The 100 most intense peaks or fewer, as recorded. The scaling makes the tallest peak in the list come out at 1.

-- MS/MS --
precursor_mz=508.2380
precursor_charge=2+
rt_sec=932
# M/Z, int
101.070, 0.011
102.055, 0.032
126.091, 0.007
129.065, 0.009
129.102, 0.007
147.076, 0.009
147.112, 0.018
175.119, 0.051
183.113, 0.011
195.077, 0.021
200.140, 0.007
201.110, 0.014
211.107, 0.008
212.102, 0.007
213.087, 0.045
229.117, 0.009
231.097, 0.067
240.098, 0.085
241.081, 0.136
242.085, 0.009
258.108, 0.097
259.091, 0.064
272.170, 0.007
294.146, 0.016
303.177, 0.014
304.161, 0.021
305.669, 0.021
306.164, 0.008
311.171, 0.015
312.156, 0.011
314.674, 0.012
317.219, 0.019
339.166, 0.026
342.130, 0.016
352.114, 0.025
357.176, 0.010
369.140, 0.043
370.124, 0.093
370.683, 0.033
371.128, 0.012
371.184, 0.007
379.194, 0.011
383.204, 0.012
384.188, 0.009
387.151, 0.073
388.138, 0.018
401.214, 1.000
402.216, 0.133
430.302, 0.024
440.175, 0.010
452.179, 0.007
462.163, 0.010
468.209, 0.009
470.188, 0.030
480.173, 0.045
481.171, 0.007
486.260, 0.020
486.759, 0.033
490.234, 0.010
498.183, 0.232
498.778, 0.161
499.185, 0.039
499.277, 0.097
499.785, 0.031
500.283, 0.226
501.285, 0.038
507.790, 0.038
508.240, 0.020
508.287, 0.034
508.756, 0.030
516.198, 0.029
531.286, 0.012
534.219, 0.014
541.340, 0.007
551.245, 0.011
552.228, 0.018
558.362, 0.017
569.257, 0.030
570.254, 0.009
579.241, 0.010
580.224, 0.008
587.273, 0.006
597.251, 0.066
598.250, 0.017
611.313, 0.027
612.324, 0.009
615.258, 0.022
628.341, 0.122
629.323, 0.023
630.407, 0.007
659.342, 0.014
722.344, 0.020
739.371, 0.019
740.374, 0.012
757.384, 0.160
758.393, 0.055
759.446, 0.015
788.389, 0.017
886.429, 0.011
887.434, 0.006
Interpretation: EEEQVPER [99%]
Formula: C41H66N12O18 | Calculated monoisotopic mass: 1014.4618 Da | Explained intensity: 74% | Observed mass: 1014.461 Da
Peak labels: 101.070 Q immonium; 102.055 a1; 175.119 y1; 231.097 a2; 240.098 internal EQ-H2O; 241.081 b2-H2O; 242.085 b2-H2O M+1; 258.108 internal EQ; 259.091 b2; 304.161 y2; 305.669 y5-H2O²⁺; 306.164 y5-NH3²⁺; 314.674 y5²⁺; 339.166 internal EQV-H2O; 357.176 internal EQV; 369.140 internal EEQ-H2O; 370.124 b3-H2O; 370.683 y6-NH3²⁺; 371.128 b3-H2O M+1; 371.184 y6-NH3²⁺ M+1; 379.194 y6²⁺; 383.204 y3-H2O; 384.188 y3-NH3; 387.151 internal EEQ; 388.138 b3; 401.214 y3; 402.216 y3 M+1; 498.183 b4-H2O; 499.185 b4-H2O M+1; 500.283 y4; 501.285 y4 M+1; 508.240 parent²⁺; 516.198 b4; 597.251 b5-H2O; 598.250 b5-H2O M+1; 611.313 y5-NH3; 615.258 b5; 628.341 y5; 739.371 y6-H2O; 740.374 y6-H2O M+1; 757.384 y6; 758.393 y6 M+1; 886.429 y7; 887.434 y7 M+1

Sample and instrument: The data were collected using HCD fragmentation. The sample consists of synthetic peptides.